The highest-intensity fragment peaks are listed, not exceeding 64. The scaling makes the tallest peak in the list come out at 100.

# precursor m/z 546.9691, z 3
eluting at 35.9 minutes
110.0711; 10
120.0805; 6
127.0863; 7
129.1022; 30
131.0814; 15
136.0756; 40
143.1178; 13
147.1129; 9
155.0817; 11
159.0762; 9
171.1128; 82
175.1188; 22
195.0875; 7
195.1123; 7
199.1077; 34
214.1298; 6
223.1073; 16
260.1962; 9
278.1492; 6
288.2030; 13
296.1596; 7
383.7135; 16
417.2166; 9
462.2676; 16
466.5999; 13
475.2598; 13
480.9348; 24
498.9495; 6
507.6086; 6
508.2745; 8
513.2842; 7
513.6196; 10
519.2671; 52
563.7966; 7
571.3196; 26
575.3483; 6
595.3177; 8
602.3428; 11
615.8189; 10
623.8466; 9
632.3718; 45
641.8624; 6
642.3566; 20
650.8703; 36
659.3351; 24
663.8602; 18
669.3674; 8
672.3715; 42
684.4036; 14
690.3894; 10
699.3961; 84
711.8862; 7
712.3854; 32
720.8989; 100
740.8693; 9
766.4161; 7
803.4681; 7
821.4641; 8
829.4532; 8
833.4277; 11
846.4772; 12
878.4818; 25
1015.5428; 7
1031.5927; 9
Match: TPPPSQGKGR[+0.9840]GLSLSR
Conf.: uncertain, 60%
Close rivals: TPPPSQ[+0.9840]GKGRGLSLSR - uncertain, 40%
The site of the modification is ambiguous.
Source protein: Myelin basic protein (MBP, P02686) | Protein positions: 232-247 | Taxon: Homo sapiens | Measured neutral mass: 1637.885 Da
Identified fragments for the leading candidate: y14^2 (720.8989), a2 (171.1128), y6 (632.3718), y13^2 (672.3715), b2 (199.1077), y14-NH3^2 (712.3854), y11-H2O^2 (571.3196), y14^3 (480.9348), y1 (175.1188), y13-NH3^2 (663.8602), y4 (462.2676), y8 (846.4772), y15^3 M+1 (513.6196), y10 (1031.5927), y12^2 (623.8466), int(PPSQGK) (595.3177), y8-NH3 (829.4532), int(PP) (195.1123), b3 (296.1596), y14-H2O^2 (711.8862), y15^3 (513.2842), b3-H2O (278.1492), y5 (575.3483)

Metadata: Origin (species): Homo sapiens. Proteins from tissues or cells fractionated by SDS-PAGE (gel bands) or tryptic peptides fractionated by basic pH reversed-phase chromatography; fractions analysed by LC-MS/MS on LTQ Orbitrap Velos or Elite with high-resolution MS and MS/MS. Conditions of this sample: clinical group: histologically normal; time: adult; material: spinal cord; extract: basic reversed-phase peptide fractionation; method: basic reversed-phase fractionation, LTQ Orbitrap Elite; fraction: 01. The protease here was trypsin. The spectra were recorded with HCD fragmentation.